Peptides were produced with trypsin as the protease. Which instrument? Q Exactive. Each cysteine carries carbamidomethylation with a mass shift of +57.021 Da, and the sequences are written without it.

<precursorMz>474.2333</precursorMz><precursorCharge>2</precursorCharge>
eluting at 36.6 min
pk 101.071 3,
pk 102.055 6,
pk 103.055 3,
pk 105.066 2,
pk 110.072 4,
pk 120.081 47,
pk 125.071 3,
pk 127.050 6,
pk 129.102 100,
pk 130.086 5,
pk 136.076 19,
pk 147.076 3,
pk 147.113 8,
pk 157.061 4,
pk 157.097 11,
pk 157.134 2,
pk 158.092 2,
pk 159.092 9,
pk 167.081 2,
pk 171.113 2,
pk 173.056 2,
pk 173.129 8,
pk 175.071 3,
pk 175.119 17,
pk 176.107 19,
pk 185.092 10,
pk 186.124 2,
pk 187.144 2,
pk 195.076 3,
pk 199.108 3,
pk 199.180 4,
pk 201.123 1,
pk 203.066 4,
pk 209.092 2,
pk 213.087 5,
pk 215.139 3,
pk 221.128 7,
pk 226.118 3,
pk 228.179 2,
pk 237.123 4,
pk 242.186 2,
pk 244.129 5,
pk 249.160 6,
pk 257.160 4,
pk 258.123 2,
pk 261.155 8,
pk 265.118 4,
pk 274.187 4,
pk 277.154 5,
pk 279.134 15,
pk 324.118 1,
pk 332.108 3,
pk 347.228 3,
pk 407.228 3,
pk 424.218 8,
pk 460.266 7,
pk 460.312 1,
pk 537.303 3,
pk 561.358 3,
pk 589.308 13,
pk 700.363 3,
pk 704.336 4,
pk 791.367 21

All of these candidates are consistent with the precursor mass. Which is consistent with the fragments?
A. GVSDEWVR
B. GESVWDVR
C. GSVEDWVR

Candidate A, GVSDEWVR.

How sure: secure
Fragment annotation: 129.102: a2 | 791.367: y6 | 175.119: y1 | 589.308: y4 | 157.097: b2 | 159.092: immonium W | 460.266: y3 | 102.055: immonium E | 244.129: b3 | 704.336: y5 | 203.066: SD internal | 274.187: y2 | 257.160: y2-NH3 | 226.118: b3-H2O | 332.108: SDE internal | 175.071: SD-CO internal | 158.092: y1-NH3